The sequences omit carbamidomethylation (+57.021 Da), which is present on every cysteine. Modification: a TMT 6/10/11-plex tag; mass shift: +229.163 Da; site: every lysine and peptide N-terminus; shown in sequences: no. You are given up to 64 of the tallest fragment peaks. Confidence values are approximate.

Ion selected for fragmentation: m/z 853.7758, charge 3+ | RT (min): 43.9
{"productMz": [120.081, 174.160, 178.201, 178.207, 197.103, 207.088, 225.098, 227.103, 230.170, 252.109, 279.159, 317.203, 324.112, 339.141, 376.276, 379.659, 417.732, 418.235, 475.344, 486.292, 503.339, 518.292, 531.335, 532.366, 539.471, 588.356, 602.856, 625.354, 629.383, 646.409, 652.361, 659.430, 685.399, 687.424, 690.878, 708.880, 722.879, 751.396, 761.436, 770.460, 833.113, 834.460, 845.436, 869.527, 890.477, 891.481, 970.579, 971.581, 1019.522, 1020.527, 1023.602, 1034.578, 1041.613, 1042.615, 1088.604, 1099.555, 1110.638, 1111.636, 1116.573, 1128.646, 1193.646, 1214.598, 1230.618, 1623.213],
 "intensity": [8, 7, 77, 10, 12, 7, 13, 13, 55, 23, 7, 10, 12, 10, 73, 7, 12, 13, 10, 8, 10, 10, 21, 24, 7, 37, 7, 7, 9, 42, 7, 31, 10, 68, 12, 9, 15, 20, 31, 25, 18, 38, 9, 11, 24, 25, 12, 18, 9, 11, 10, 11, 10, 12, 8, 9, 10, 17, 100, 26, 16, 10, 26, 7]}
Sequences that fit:
* STIGVM[Oxidation]VTASHNPEEDNGVK (prob. 99%)
Modified residues: oxidation on M6
Precursor mass error: +0.1 ppm
Matched intensity: 69%
Backbone bonds with an ion: 15 of 19
Protein match: Phosphoacetylglucosamine mutase (Pgm3, Q9CYR6)
Location: 55-74
Species: Mus musculus
Observed mass: 2558.306 Da
Residues whose order the peaks leave open: T2-I3, V7-T8, A9-H11
Annotated peaks: y1 (376.28) | y2 (475.34) | y3 (532.37) | y4 (646.41) | y5 (761.44) | y6 (890.48) | y7 (1019.52) | y8 (1116.57) | y9 (1230.62) | b1 (317.20) | b3 (531.34) | b4 (588.36) | b5 (687.42) | b6 (834.46) | b8 (1034.58) | y4-17 (629.38) | y8-17 (1099.56) | b6-64 (770.46) | b7-64 (869.53) | b8-64 (970.58) | b9-64 (1041.61) | b10-64 (1128.65) | a3 (503.34) | a5 (659.43) | int SH-28 (197.10) | int SH-18 (207.09) | int SH (225.10) | int PE (227.10) | int HN (252.11) | int SHN (339.14) | intact tag (230.17) | y6+i (891.48) | y7+i (1020.53) | b9-64+i (1042.62)

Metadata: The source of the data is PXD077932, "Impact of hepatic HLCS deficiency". The sample material stems from Mus musculus. Sample details: run type: fraction series; material: liver; genotype: Hlcs floxed; time: 24 h fasted; tmt mix: eGFP-injected control and iCre-injected Hlcs liver knockout; fraction: 14. Protease for the digest: trypsin. The spectra come from Orbitrap Fusion Lumos, and fragmentation was by HCD.